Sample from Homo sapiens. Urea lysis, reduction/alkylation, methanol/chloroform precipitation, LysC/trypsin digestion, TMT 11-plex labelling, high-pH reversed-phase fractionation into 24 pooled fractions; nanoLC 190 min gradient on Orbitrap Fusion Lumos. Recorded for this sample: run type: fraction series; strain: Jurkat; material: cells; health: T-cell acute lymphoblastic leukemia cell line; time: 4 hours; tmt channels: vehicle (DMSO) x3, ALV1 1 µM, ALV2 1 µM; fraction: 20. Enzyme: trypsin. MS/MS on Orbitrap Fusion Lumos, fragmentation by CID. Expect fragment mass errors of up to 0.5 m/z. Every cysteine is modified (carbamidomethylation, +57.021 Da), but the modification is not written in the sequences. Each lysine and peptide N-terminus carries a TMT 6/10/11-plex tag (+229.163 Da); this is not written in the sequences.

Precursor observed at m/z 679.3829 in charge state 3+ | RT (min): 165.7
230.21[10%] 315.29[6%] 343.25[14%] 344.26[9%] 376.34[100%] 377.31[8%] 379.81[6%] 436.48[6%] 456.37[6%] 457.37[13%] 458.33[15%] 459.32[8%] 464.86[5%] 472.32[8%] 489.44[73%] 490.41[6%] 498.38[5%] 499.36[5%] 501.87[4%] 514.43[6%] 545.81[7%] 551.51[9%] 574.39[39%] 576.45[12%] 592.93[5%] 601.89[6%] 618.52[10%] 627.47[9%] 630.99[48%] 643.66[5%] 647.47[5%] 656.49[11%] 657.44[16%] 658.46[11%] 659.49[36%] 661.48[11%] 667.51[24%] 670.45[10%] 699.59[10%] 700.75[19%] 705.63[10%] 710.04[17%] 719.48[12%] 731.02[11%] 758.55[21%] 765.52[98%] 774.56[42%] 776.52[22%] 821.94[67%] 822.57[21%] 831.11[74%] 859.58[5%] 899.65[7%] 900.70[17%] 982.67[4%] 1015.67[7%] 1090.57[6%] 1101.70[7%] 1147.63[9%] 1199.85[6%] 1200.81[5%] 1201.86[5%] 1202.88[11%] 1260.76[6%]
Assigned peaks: 376.34 (y1 +K), 489.44 (y2 +L), 618.52 (y3 +E), 719.48 (y4 +T), 776.52 (y5 +G), 1090.57 (b8), 545.81 (b8²⁺), 1147.63 (b9 +G), 1260.76 (b10 +I), 630.99 (b10²⁺), 659.49 (b11²⁺ +G), 710.04 (b12²⁺ +T), 774.56 (b13²⁺ +E), 831.11 (b14²⁺ +L), 758.55 (y5-H2O), 464.86 (y7-H2O²⁺), 765.52 (b13-H2O²⁺), 821.94 (b14-H2O²⁺), 472.32 (b7-H2O²⁺ or y2-NH3), 377.31 (y1 13C), 490.41 (y2 13C)
ID: VPSFETAEGIGTELK
ID confidence: 0.99
Calculated monoisotopic mass: 2035.1243 Da; Mass error: +1.3 ppm; Backbone bonds with an ion: 7 of 14; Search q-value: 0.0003